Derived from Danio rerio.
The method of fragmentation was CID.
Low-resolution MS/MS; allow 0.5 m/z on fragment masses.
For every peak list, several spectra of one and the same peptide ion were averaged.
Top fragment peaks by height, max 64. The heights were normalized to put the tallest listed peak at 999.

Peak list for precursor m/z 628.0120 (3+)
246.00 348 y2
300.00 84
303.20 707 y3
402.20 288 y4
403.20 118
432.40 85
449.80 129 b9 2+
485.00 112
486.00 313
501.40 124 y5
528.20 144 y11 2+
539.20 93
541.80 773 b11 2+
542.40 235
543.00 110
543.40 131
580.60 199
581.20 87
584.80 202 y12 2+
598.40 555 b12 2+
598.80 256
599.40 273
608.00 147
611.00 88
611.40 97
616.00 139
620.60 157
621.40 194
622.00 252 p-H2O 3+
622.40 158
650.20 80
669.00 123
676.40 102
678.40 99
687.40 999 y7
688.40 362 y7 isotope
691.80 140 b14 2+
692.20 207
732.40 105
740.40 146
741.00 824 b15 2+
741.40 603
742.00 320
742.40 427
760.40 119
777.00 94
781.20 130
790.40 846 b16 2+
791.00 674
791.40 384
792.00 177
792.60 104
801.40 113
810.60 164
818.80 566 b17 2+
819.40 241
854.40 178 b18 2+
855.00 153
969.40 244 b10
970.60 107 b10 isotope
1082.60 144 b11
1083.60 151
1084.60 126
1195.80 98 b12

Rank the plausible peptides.
M[Oxidation]GQVAPNLAALIGEVVGAR (confidence 0.99)

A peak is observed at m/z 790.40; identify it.
m/z 790.40 corresponds to b16 2+, i.e. the first 16 residues (MGQVAPNLAALIGEVV), charge 2+.

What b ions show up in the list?
b9, b10, b11, b12, b14, b15, b16, b17 and b18.

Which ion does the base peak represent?
At m/z 687.40 the ion is y7, which denotes the last 7 residues (GEVVGAR), charge 1+.

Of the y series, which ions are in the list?
y2, y3, y4, y5, y7, y11 and y12.